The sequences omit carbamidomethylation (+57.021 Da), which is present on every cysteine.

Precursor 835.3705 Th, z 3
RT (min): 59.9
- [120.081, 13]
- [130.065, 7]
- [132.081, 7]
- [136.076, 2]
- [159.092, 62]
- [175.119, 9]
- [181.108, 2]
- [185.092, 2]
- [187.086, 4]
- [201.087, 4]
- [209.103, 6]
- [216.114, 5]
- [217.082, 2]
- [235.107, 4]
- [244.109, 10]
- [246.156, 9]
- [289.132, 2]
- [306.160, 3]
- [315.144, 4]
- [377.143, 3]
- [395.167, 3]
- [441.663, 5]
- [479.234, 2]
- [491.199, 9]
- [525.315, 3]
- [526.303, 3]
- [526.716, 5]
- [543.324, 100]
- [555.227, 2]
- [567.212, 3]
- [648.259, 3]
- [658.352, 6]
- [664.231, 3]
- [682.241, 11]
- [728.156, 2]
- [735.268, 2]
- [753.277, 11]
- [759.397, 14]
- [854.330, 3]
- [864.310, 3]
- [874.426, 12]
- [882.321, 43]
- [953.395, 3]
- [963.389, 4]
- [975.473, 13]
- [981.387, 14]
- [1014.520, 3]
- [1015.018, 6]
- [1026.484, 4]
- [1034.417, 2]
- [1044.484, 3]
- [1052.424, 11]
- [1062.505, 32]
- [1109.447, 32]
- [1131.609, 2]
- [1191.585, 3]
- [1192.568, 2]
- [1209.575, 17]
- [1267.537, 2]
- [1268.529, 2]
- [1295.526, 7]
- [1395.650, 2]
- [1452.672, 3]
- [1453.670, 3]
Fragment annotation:
175.119  y1
246.156  y2
543.324  y5
658.352  y6
759.397  y7
874.426  y8
975.473  y9
1062.505  y10
1209.575  y11
1395.650  y12
1452.672  y13
209.103  b2
395.167  b4
567.212  b6
682.241  b7
753.277  b8
377.143  b8^2
882.321  b9
441.663  b9^2
981.387  b10
491.199  b10^2
1052.424  b11
526.716  b11^2
1109.447  b12
555.227  b12^2
1295.526  b13
525.315  y5-H2O
479.234  y9-H2O^2
664.231  b7-H2O
735.268  b8-H2O
864.310  b9-H2O
1034.417  b11-H2O
181.108  a2
854.330  a9
953.395  a10
1267.537  a13
185.092  int PS
201.087  int AE
216.114  int GW-CO
217.082  int TD
235.107  int FS
244.109  int GW
315.144  int AGW
120.081  imm. F
159.092  imm. W
1268.529  a13+i
1453.670  y13+i
Peptide call: HAADGDDAEVAGWFSTDTDPSIAR [99%]
Modified residues: none; Precursor error: +0.4 ppm; From protein: Uncharacterized protein Rv1488 (Rv1488, P9WPR9); Protein's organism: Mycobacterium tuberculosis; Neutral mass: 2503.090 Da

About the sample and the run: The sample material stems from Mycobacterium tuberculosis TBR27. Sample details: material: inner membrane domain fraction; medium: Middlebrook 7H9 with OADC. The peptides result from digestion with trypsin. Instrument | Q Exactive.